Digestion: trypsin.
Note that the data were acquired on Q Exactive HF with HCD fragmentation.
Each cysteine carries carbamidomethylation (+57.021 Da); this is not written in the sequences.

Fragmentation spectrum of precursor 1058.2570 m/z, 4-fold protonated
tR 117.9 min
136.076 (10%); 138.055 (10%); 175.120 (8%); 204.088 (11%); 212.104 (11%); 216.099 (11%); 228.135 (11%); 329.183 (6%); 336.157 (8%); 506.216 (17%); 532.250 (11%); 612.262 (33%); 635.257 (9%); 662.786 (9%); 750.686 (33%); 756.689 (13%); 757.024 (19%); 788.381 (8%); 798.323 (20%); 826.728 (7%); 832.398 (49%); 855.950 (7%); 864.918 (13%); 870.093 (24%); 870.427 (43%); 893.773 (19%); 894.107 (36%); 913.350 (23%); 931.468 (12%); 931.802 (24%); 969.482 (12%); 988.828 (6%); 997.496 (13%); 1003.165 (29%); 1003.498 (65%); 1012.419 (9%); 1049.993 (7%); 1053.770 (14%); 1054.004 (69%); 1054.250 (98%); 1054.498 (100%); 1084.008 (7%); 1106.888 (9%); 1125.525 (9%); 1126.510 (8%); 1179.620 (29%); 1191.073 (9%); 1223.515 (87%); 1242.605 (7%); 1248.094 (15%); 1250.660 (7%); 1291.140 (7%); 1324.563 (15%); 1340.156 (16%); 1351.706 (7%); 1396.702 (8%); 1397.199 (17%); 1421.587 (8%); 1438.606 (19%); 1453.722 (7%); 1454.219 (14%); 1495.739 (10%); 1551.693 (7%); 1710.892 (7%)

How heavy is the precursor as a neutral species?
4228.999 Da, i.e. (m/z − 1.00728) × 4.

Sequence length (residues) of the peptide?
37 residues long.

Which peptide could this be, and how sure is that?
* YRPDEQPSLRPHHDSSTYTINLALNTPNVDYEGGGCR (near certain, 99%)

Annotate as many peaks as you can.
136.076 imm(Y); 175.120 y1; 212.104 int(PN); 216.099 int(NT); 228.135 int(IN); 329.183 int(TIN); 506.216 y5; 532.250 b4; 612.262 y11++; 635.257 y6; 662.786 y12++; 756.689 b19+++; 757.024 b19+++ isotope; 798.323 y7; 832.398 b21+++; 864.918 b14++; 870.093 b22+++; 870.427 b22+++ isotope; 893.773 b23+++; 894.107 b23+++ isotope; 913.350 y8; 931.468 b24+++; 931.802 b24+++ isotope; 969.482 b25+++; 1003.165 b26+++; 1003.498 b26+++ isotope; 1012.419 y9; 1054.004 p-NH3++++; 1054.250 p-NH3++++ isotope; 1054.498 p-NH3++++ 2nd isotope; 1084.008 b18++; 1125.525 b19-H2O++; 1191.073 b20++; 1223.515 y11; 1248.094 b21++; 1324.563 y12; 1340.156 b23++; 1396.702 b24++; 1397.199 b24++ isotope; 1421.587 y13-NH3; 1438.606 y13; 1453.722 b25++; 1454.219 b25++ isotope; 1495.739 b26-NH3++; 1551.693 y14
Another precursor seems to contribute: TYAAPVYTAPAYTAPVYAAR/2 at m/z 1059.05, with 336.157 b3; 1179.620 y11; 1250.660 y12; 1351.706 y13; 1710.892 y16